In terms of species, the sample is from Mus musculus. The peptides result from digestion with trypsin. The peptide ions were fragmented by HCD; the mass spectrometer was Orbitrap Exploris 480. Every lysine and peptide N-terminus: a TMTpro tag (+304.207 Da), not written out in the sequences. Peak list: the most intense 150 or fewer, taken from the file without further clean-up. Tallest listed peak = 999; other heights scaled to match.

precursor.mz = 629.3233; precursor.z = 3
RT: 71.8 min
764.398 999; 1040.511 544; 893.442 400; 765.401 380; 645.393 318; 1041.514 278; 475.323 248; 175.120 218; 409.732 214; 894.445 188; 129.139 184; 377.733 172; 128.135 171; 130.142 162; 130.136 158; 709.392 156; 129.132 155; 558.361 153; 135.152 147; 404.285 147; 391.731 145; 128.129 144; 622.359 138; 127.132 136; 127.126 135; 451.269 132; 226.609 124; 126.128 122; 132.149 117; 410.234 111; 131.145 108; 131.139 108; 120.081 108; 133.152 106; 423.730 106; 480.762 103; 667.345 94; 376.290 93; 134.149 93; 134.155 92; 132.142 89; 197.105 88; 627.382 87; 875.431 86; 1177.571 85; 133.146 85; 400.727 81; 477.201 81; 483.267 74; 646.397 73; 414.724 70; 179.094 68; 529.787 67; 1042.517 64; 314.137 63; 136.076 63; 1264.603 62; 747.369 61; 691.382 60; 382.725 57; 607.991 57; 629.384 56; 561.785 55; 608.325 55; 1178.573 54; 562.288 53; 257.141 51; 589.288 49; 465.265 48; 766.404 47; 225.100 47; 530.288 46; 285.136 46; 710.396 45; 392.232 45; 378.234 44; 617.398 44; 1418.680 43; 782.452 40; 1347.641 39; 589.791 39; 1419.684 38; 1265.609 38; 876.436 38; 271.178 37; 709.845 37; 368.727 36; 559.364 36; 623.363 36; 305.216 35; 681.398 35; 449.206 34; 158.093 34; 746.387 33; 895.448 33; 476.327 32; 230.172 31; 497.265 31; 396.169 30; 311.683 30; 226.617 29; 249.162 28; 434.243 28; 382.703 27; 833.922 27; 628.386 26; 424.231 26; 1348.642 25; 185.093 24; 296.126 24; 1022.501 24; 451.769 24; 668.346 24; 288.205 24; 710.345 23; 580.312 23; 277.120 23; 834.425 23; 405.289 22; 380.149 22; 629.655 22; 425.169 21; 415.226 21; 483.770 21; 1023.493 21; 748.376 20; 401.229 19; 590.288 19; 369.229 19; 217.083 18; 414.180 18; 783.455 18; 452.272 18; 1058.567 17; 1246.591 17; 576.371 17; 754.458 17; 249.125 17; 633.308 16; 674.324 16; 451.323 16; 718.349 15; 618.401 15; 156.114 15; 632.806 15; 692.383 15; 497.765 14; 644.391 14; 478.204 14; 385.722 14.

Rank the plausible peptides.
VAM[Oxidation]SHFEPSEYIR
Assignment confidence: very strong, 99%

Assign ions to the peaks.
imm F 120.081
reporter 126.128
reporter 127.126
reporter 127.132
reporter 128.129
reporter 128.135
reporter 129.132
reporter 129.139
reporter 130.136
reporter 130.142
reporter 131.139
reporter 131.145
reporter 132.142
reporter 132.149
reporter 133.146
reporter 133.152
reporter 134.149
reporter 134.155
reporter 135.152
imm Y 136.076
y1-17 158.093
y1 175.120
internal PS 185.093
internal SH-28 197.105
internal SE 217.083
internal SH 225.100
internal FE-28 249.125
internal HF-28 257.141
y2-17 271.178
internal FE 277.120
internal HF 285.136
y2 288.205
internal EPS-18 296.126
whole tag 305.216
internal EPS 314.137
a1 376.290
internal SEY 380.149
y6^2 382.703
internal HFE-18 396.169
b1 404.285
b1 isotope 405.289
internal HFE 414.180
b5-18^2 414.724
b5-18^2 isotope 415.226
b5^2 423.730
b5^2 isotope 424.231
y3-17 434.243
y3 451.269
y3 isotope 452.272
b2 475.323
b2 isotope 476.327
internal PSEY 477.201
internal PSEY isotope 478.204
b6^2 497.265
b6^2 isotope 497.765
b3-64 558.361
b3-64 isotope 559.364
b7^2 561.785
b7^2 isotope 562.288
y4 580.312
y9^2 589.288
y9^2 isotope 589.791
internal PSEYI 590.288
precursor-64^3 607.991
precursor-64^3 isotope 608.325
b3 622.359
b3 isotope 623.363
y10^2 632.806
y10^2 isotope 633.308
b4-64 645.393
b4-64 isotope 646.397
y5 667.345
y5 isotope 668.346
a4 681.398
b4-18 691.382
b4-18 isotope 692.383
b4 709.392
b4 isotope 710.396
b10^2 718.349
y6-18 746.387
y6-17 747.369
y6-17 isotope 748.376
y6 764.398
y6 isotope 765.401
y6 2nd isotope 766.404
b5-64 782.452
b5-64 isotope 783.455
y7-18 875.431
y7-18 isotope 876.436
y7 893.442
y7 isotope 894.445
y7 2nd isotope 895.448
y8-18 1022.501
y8 1040.511
y8 isotope 1041.514
y8 2nd isotope 1042.517
b7-64 1058.567
y9 1177.571
y9 isotope 1178.573
y10-18 1246.591
y10 1264.603
y10 isotope 1265.609
y11-64 1347.641
y11-64 isotope 1348.642
y12-64 1418.680
y12-64 isotope 1419.684

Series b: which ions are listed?
b1, b2, b3, b4, b5, b6, b7 and b10.

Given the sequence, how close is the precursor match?
The calculated m/z is 629.3194, so the error is +6.1 ppm.

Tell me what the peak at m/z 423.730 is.
The m/z 423.730 peak is b5^2, meaning the first 5 residues (VAMSH), charge 2+.